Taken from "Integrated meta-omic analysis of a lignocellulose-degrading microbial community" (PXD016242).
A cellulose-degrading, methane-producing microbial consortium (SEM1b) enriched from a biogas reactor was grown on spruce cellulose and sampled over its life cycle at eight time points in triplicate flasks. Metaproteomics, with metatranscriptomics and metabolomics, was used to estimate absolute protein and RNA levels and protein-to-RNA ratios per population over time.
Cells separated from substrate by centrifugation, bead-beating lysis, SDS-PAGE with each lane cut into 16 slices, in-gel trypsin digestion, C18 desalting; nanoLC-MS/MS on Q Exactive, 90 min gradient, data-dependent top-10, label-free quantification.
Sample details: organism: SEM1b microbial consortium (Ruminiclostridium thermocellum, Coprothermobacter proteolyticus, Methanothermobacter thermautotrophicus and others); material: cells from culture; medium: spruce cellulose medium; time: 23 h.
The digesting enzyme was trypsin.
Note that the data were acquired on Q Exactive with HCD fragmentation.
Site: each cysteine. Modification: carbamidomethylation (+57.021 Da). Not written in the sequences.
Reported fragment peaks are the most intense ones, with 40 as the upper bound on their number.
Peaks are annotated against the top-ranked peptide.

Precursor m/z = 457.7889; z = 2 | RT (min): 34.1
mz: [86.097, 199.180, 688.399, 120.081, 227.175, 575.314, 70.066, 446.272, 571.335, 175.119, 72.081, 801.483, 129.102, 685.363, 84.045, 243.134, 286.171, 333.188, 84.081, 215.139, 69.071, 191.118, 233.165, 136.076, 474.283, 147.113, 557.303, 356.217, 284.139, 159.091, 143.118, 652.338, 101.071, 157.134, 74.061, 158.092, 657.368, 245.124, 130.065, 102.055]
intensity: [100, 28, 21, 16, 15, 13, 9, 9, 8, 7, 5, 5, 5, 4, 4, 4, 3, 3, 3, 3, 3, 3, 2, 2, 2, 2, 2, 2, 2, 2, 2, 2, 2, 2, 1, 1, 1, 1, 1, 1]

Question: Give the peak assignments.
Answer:
175.12,y1 +R
333.19,y3 +AS
446.27,y4 +L
575.31,y5 +E
688.40,y6 +I
801.48,y7 +L
227.18,b2 +IL
158.09,y1-NH3
245.12,y2-NH3
557.30,y5-H2O
199.18,a2
215.14,IE-CO internal
243.13,IE internal
356.22,LIE internal
84.05,Imm-E-H2O
86.10,Imm-L/I
102.06,Imm-E

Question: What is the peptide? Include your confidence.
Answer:
1. ILIELASR - 99%

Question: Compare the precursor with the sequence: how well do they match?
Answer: Referenced to the computed m/z of 457.7871, the error is +3.9 ppm.